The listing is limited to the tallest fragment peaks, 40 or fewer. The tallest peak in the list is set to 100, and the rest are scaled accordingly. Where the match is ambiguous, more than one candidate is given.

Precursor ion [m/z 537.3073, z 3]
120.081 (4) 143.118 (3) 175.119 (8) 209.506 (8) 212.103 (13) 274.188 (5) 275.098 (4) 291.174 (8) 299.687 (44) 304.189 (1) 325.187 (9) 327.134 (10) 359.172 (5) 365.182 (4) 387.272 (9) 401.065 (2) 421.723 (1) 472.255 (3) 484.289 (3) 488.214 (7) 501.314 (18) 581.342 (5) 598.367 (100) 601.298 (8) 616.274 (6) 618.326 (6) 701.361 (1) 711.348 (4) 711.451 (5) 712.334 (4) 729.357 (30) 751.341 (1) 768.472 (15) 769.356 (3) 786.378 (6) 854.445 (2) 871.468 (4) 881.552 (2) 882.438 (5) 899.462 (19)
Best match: IPNFEQLGLPNIVR [high, 99%]
Elemental formula: C74H120N20O20
Source protein: Twitching motility protein (pilT, P74463)
Matched peaks: {"F immonium": 120.081, "y1": 175.119, "int(PN)": 212.103, "y2": 274.188, "y5-NH3^2": 291.174, "y5^2": 299.687, "b3": 325.187, "int(PNF)": 359.172, "y3": 387.272, "b4": 472.255, "y4-NH3": 484.289, "int(PNFE)": 488.214, "y4": 501.314, "y5-NH3": 581.342, "y5": 598.367, "b5": 601.298, "int(PNFEQ)": 616.274, "a6": 701.361, "b6-H2O": 711.348, "y6": 711.451, "b6-NH3": 712.334, "b6": 729.357, "y7": 768.472, "a8": 871.468, "y8": 881.552, "b8-NH3": 882.438, "b8": 899.462}

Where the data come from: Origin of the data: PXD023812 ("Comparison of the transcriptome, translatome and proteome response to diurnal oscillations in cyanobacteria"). Species: Synechocystis sp. PCC 6803 substr. GT-I. Sample conditions: strain: PCC 6803 substrain GT-I; material: cells; medium: BG-11; setting: turbidostat photobioreactor, artificial day-night light regime, 7% CO2. The protease here was trypsin. Note that the data were acquired on Q Exactive HF with HCD fragmentation.